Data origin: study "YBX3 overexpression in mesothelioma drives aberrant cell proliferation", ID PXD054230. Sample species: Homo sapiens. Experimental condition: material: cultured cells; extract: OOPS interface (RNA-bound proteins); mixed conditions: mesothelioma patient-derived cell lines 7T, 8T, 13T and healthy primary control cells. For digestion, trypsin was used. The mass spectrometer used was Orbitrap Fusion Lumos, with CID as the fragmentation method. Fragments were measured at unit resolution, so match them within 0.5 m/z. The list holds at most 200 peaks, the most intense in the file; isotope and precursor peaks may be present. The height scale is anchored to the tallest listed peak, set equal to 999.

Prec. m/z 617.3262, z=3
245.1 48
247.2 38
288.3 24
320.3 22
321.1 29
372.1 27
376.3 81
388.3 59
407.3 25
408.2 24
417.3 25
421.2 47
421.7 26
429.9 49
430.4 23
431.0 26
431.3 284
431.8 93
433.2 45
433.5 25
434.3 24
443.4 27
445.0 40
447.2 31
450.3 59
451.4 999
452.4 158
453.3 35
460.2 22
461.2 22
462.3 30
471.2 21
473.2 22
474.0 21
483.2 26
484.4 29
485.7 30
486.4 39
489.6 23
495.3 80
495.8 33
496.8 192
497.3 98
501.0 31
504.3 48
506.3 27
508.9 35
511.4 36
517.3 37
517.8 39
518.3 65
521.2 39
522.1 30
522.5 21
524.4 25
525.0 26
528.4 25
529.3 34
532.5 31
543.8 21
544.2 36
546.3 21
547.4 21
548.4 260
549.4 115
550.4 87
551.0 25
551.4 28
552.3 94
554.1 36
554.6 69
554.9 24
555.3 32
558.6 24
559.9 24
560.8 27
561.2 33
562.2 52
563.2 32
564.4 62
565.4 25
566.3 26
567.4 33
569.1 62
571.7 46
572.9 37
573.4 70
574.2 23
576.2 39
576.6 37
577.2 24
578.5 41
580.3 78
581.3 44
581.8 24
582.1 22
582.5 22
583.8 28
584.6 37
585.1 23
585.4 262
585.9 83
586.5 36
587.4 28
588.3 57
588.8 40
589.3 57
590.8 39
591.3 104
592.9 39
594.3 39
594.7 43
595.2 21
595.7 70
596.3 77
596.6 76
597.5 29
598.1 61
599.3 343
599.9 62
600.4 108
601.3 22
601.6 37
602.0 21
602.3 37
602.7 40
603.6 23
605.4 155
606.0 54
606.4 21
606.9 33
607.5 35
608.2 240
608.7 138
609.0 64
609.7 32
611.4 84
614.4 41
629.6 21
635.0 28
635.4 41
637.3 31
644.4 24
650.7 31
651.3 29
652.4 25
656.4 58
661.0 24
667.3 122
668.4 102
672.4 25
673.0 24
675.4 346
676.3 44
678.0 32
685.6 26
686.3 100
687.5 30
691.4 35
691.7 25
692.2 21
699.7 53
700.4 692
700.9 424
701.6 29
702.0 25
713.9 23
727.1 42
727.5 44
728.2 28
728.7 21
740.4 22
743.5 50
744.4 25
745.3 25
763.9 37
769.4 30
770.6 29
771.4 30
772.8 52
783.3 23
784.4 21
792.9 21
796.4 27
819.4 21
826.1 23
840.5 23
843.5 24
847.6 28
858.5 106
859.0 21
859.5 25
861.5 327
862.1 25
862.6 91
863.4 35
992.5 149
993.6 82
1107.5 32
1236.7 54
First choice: [TMTpro]-AAEVWMDEYK[TMTpro] [near certain]
Modifications: a TMTpro tag on the N-terminus and a TMTpro tag on K10; Explained intensity: 33%; Backbone bonds with an ion: 7 of 9; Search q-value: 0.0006; Measured neutral mass: 1848.957 Da; Order not shown by the fragments: A2-V4
Peak annotations:
| m/z | ion |
|---|---|
| 376.3 | b1 |
| 431.3 | b5++ |
| 451.4 | y1 |
| 452.4 | y1 isotope |
| 495.3 | y5++ |
| 496.8 | b6++ |
| 548.4 | a3 |
| 611.4 | parent-H2O+++ |
| 614.4 | y2 |
| 675.4 | b4 |
| 676.3 | b4 isotope |
| 700.4 | b9++ |
| 743.5 | y3 |
| 744.4 | y3 isotope |
| 858.5 | y4 |
| 861.5 | b5 |
| 992.5 | b6 |
| 993.6 | b6 isotope |
| 1236.7 | b8 |